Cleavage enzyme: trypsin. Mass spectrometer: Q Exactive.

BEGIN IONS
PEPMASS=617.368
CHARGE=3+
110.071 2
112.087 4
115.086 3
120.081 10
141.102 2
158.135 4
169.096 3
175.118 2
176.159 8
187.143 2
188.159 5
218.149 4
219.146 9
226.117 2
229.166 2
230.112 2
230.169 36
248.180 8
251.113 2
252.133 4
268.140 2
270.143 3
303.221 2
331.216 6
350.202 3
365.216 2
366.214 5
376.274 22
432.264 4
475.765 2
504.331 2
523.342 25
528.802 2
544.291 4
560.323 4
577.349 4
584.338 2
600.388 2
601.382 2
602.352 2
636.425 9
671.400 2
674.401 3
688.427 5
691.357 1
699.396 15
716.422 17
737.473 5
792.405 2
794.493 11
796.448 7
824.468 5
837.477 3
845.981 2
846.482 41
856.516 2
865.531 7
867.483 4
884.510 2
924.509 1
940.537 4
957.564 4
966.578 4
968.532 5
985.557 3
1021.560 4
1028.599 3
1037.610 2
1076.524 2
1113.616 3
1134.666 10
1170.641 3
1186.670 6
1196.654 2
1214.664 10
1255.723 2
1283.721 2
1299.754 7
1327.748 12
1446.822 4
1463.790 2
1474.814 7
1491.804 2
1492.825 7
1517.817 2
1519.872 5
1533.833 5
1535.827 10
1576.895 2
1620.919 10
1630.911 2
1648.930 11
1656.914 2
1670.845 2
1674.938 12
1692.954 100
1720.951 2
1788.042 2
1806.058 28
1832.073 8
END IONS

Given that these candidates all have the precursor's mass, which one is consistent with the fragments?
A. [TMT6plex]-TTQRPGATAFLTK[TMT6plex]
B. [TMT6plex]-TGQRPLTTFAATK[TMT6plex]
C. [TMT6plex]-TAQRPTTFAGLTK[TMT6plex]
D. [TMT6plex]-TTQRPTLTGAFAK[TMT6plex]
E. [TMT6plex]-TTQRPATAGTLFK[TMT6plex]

E = [TMT6plex]-TTQRPATAGTLFK[TMT6plex]. The counts of b and y ions that match are 11 for A, 4 for B, 8 for C, 9 for D and 21 for E.

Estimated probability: 0.99
Interpreted peaks:
mz,ion
112.087,immonium R-NH3
120.081,immonium F
230.112,TAG internal
230.169,intact tag
252.133,PAT-H2O internal
270.143,PAT internal
303.221,a1+
331.216,b1+
350.202,b4-NH3++
376.274,y1+
432.264,b2+
523.342,y2+
528.802,b8++
560.323,b3+
636.425,y3+
688.427,a4+
699.396,b4-NH3+
716.422,b4+
737.473,y4+
794.493,y5+
796.448,b5-NH3+
856.516,a6+
865.531,y6+
867.483,b6-NH3+
884.510,b6+
957.564,a7+
966.578,y7+
968.532,b7-NH3+
985.557,b7+
1037.610,y8+
1113.616,b9+
1134.666,y9+
1186.670,a10+
1196.654,b10-H2O+
1214.664,b10+
1299.754,a11+
1327.748,b11+
1446.822,a12+
1474.814,b12+
1519.872,y12+